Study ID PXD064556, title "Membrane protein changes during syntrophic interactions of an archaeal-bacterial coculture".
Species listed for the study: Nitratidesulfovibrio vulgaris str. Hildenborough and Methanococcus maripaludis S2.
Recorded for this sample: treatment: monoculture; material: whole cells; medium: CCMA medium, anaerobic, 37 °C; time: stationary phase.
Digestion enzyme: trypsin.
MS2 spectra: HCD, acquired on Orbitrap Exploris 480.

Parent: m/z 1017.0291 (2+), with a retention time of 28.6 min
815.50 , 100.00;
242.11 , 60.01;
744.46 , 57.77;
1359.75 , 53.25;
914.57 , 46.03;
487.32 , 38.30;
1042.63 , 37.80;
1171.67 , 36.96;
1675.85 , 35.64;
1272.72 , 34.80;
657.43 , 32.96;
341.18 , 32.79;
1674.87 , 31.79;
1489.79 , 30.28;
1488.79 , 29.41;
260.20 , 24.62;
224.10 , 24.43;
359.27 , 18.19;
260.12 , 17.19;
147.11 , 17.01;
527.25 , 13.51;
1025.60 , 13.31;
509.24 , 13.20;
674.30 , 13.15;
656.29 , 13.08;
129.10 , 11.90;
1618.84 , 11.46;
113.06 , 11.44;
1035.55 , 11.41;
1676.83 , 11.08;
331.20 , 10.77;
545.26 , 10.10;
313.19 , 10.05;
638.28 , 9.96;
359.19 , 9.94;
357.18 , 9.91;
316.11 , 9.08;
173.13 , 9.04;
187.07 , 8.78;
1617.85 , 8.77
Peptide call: ASTVGEESTEQVASGIQVLK (very high)
Mods: none
Calculated mass: 2032.0324 Da
Matched intensity: 84%
Bonds covered: 15 of 19
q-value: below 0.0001
Taxon: Methanococcus maripaludis
Residues the ladder does not order: A1-T3, G5-E6, G15-I16
Identified fragments: {"147.11": "y1", "260.20": "y2", "359.27": "y3", "487.32": "y4", "657.43": "y6", "744.46": "y7", "815.50": "y8", "914.57": "y9", "1042.63": "y10", "1171.67": "y11", "1272.72": "y12", "1359.75": "y13", "1488.79": "y14", "1674.87": "y16", "260.12": "b3", "359.19": "b4", "545.26": "b6", "674.30": "b7", "129.10": "y1-H2O", "1025.60": "y10-NH3", "242.11": "b3-H2O", "341.18": "b4-H2O", "527.25": "b6-H2O", "656.29": "b7-H2O", "331.20": "a4", "187.07": "int(GE)", "316.11": "int(GEE)", "357.18": "int(EQV)", "1489.79": "y14 isotope"}